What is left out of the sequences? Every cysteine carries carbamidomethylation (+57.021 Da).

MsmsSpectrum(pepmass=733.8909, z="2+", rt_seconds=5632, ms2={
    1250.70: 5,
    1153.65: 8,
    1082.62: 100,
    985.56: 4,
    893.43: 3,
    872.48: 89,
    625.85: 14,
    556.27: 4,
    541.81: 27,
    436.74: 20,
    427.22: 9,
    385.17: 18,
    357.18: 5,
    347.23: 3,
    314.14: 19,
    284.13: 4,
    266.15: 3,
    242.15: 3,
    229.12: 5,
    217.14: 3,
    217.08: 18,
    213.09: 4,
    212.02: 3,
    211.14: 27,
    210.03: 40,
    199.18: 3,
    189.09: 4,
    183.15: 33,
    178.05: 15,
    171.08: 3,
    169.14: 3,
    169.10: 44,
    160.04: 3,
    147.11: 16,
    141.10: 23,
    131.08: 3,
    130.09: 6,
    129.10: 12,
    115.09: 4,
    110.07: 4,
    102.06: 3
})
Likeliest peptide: TDPAPLPSELEGLK (confidence 0.90)
Mods: none; Theoretical neutral mass: 1465.7664 Da; Precursor mass error: +0.6 ppm; Bonds covered: 6 of 13; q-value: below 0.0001; Observed mass: 1465.767 Da; Order taken from the database: T1-D2, P7-L13
Fragment assignments:
* 102.06 = immonium E
* 129.10 = y1-H2O
* 130.09 = y1-NH3
* 141.10 = internal-PA-CO
* 147.11 = y1
* 169.10 = internal-PA
* 183.15 = internal-PL-CO
* 189.09 = a2
* 211.14 = internal-PL
* 213.09 = internal-DP
* 217.08 = b2
* 266.15 = internal-PAP
* 284.13 = internal-DPA
* 314.14 = b3
* 357.18 = a4
* 385.17 = b4
* 427.22 = internal-LPSE
* 436.74 = y8^2
* 541.81 = y10^2
* 556.27 = internal-PSELE
* 625.85 = y12^2
* 872.48 = y8
* 985.56 = y9
* 1082.62 = y10
* 1153.65 = y11
* 1250.70 = y12

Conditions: The peptides result from digestion with trypsin. The experiment used Q Exactive as its mass spectrometer.